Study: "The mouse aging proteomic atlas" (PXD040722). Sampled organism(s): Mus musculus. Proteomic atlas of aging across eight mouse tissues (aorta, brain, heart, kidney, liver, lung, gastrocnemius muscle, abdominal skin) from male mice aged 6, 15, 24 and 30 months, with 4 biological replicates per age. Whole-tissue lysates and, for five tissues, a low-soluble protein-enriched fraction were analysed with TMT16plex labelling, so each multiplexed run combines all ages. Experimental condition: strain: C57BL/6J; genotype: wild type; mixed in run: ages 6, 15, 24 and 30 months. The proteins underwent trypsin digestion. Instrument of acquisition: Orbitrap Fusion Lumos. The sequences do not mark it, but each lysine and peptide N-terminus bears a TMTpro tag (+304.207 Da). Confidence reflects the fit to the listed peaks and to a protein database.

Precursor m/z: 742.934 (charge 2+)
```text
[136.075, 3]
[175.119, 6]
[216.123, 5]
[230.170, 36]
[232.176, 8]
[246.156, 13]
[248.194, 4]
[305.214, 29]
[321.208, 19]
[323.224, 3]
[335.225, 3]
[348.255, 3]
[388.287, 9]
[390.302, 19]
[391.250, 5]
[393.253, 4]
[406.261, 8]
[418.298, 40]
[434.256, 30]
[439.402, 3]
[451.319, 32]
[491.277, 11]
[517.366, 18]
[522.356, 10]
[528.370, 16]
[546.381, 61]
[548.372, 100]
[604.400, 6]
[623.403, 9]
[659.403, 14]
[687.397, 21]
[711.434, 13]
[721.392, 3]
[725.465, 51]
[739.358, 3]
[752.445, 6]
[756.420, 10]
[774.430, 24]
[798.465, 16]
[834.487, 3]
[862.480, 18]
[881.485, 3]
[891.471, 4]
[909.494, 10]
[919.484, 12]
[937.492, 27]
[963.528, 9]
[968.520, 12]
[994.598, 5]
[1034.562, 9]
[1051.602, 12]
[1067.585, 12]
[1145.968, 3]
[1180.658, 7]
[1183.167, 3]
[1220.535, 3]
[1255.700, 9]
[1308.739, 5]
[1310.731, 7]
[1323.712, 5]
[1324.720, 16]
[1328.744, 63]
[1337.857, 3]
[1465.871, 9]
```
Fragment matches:
y1 +K	451.319
y2 +P	548.372
y3 +Y	711.434
y4 +S	798.465
y7 +GPV	1051.602
b1 +E	434.256
b2 +G	491.277
b4 +PV	687.397
b5 +S	774.430
b6 +Y	937.492
b5-H2O	756.420
b6-H2O	919.484
a1	406.261
a4	659.403
a6	909.494
Y immonium	136.075
whole tag	305.214
Possible peptides:
- EGPVSYPK | 0.99
Mods: only the fixed ones
Molecular formula: C56[13C]14H111N11[15N]4O19
Explained intensity: 39%
Cleavages seen: 6 of 7
Protein: DNA-directed RNA polymerase, mitochondrial (Polrmt, Q8BKF1)
Residues: 353-360
Neutral mass: 1483.853 Da